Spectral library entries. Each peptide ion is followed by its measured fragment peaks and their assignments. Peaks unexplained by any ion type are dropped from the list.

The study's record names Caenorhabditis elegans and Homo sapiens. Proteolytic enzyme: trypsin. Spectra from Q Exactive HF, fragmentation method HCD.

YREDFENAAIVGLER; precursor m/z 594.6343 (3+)
136.076 37 imm(Y)
158.093 14 y(1)-17
175.119 50 y(1)
287.135 9 y(2)-17
457.238 8 y(4)-17
474.267 83 y(4)
477.704 9 b(7)^2+
513.220 17 b(8)^2+
564.243 23 b(4)
573.337 100 y(5)
686.424 51 y(6)
711.307 16 b(5)
757.458 32 y(7)
840.354 27 b(6)
954.396 35 b(7)
997.438 13 a(8)
1025.438 16 b(8)
1068.478 20 a(9)
1096.474 30 b(9)
Conf.: very high

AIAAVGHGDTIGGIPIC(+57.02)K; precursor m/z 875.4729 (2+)
129.103 25 y(1)-18
130.086 14 y(1)-17
133.043 10 imm(C(cam))
147.113 20 y(1)
157.133 16 a(2)
185.129 17 b(2)
256.165 33 b(3)
289.132 13 y(2)-18
307.144 97 y(2)
327.204 26 b(4)
517.281 100 y(4)
620.349 9 b(7)
634.328 10 y(12)^2+
744.408 10 y(7)
1006.526 12 b(11)
1120.579 27 b(13)
1130.584 11 y(11)
1233.665 36 b(14)
1324.669 13 y(13)
Conf.: very high

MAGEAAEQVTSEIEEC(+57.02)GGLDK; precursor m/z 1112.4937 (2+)
175.090 10 a(2)
187.072 14 int(GE)
201.087 17 int(EA)
201.124 7 int(VT)
203.085 19 b(2)
240.098 13 int(EQ-18)
258.109 54 int(EQ)
260.106 16 b(3)
262.139 16 y(2)
272.123 12 int(EAA)
329.146 44 int(AEQ)
361.156 13 a(4)
389.148 18 b(4)
400.181 20 int(AAEQ)
428.211 6 int(AEQV)
432.249 8 y(4)
460.185 11 b(5)
489.267 30 y(5)
513.209 8 b(6)-18
531.222 17 b(6)
649.297 36 y(6)
660.271 14 b(7)
778.341 35 y(7)
788.325 7 b(8)
907.386 41 y(8)
1020.470 27 y(9)
1149.505 21 y(10)
1236.538 43 y(11)
1337.589 100 y(12)
1436.661 52 y(13)
1547.691 15 y(14)-17
1564.721 32 y(14)
1693.735 25 y(15)
1764.770 22 y(16)
Conf.: very high